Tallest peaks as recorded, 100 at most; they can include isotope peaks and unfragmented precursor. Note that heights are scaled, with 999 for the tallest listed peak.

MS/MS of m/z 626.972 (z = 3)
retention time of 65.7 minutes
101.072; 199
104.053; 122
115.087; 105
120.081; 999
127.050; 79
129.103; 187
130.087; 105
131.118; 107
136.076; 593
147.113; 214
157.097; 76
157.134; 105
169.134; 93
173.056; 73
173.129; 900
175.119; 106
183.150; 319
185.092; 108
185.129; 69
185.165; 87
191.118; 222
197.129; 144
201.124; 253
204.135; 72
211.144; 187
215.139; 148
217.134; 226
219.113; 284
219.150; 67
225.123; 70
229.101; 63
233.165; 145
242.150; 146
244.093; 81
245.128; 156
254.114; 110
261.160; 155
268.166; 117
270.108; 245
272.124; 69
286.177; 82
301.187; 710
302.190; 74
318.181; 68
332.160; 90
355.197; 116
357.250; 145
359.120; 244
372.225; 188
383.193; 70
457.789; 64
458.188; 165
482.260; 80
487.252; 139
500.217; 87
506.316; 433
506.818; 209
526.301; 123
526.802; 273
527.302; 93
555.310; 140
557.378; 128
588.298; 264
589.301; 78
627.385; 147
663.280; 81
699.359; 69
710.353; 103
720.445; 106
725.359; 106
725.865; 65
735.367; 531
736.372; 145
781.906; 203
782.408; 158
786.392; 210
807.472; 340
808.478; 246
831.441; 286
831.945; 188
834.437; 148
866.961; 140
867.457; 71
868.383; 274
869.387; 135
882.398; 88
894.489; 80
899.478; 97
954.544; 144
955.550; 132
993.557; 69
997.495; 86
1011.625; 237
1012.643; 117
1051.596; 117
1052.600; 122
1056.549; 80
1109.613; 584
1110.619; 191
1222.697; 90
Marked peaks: 147.11 y1 | 204.14 y2 | 301.19 y3 | 372.23 y4 | 487.25 y5 | 588.30 y6 | 735.37 y7 | 834.44 y8 | 997.50 y9 | 173.06 b2 | 270.11 b3 | 383.19 b4 | 882.40 b9 | 129.10 y1-H2O | 130.09 y1-NH3 | 355.20 y4-NH3 | 254.11 PSS-H2O internal | 272.12 PSS internal | 482.26 PLPSS internal | 500.22 PSSPM internal | 663.28 PSSPMY internal | 104.05 imm(M) | 120.08 imm(F) | 136.08 imm(Y) | 302.19 y3 isotope | 589.30 y6 isotope | 736.37 y7 isotope
Potential peptides:
1) GN[Deamidated]PLPSSPMYVFTDAPGK, 0.98
Matched intensity: 32% | Cleavages seen: 12 of 17 | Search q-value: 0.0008 | Source protein: Hemicentin-1-like (LOC116297261, A0A6P8I0R0) | Residues: 660-677 | Observed mass: 1877.894 Da | Residues the ladder does not order: G1-N2, P5-M9

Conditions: The sample is from Actinia fragacea. Recorded for this sample: extract: SDT buffer protein extract, trypsin digest. The digesting enzyme was trypsin. Recorded with HCD fragmentation (instrument: Q Exactive HF).